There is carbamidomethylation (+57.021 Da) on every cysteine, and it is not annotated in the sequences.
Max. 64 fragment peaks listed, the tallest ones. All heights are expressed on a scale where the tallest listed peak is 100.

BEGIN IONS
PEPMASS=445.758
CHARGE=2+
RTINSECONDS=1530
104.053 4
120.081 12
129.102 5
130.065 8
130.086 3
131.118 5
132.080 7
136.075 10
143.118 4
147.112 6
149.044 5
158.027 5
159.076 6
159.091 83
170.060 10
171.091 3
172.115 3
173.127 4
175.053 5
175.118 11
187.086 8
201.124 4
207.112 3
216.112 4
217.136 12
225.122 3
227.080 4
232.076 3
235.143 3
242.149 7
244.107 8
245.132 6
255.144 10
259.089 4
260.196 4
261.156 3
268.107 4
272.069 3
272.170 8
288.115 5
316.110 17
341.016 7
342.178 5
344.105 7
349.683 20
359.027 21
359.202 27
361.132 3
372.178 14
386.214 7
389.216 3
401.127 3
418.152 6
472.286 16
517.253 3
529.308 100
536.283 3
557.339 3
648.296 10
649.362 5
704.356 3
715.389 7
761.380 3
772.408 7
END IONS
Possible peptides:
* LQIFGANK (0.90)
Calculated mass: 889.5022 Da; Intensity explained: 8%; Precursor neutral mass: 889.501 Da
Fragment ions:
147.112: y1+
261.156: y2+
389.216: y4+
536.283: y5+
649.362: y6+
242.149: b2+
129.102: y1-H2O+
130.086: y1-NH3+
225.122: b2-NH3+
120.081: immonium F

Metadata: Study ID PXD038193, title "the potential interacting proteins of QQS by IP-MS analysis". Organism: Arabidopsis thaliana. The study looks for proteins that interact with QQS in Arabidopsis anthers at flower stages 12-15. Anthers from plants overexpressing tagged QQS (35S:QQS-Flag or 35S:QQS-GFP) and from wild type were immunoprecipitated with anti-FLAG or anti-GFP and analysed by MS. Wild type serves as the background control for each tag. Digested with trypsin. The instrument in this experiment was LTQ; ions were fragmented by HCD.